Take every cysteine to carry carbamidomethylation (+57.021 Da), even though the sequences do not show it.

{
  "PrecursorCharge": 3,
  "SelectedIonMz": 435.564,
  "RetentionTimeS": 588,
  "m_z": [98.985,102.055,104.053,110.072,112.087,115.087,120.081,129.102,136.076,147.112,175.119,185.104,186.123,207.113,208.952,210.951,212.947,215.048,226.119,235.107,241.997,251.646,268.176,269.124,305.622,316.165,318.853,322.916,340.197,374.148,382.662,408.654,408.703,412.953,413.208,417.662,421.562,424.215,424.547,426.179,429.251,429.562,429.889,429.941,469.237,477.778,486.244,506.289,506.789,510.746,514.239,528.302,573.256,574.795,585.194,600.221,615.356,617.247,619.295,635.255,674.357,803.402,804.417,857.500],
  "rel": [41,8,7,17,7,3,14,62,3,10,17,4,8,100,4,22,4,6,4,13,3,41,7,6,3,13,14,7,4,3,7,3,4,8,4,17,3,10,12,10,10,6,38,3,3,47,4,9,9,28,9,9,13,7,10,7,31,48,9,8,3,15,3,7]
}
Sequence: KRPYEENRGR (prob. 85%)
Theoretical neutral mass: 1303.6745 Da; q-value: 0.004; Measured neutral mass: 1303.670 Da; Order taken from the database: K1-R2, P3-E5, N7-G9
Fragment ions: y1 (175.119), y4^2 (251.646), y5^2 (316.165), y8^2 (510.746), b5 (674.357), b6 (803.402), b2-NH3 (268.176), b4-NH3 (528.302), prec-H2O^3 (429.562), prec-NH3^3 (429.889), immonium E (102.055), immonium R-NH3 (112.087), immonium Y (136.076)

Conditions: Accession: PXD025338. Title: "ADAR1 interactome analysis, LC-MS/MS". The sample is from Homo sapiens. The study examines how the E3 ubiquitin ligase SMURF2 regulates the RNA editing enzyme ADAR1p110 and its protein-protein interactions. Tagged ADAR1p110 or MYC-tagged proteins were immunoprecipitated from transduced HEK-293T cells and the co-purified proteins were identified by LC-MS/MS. Sample conditions: strain: HEK-293T; material: cells. The proteins were cleaved with trypsin. The mass spectrometer used was Q Exactive, with HCD as the fragmentation method.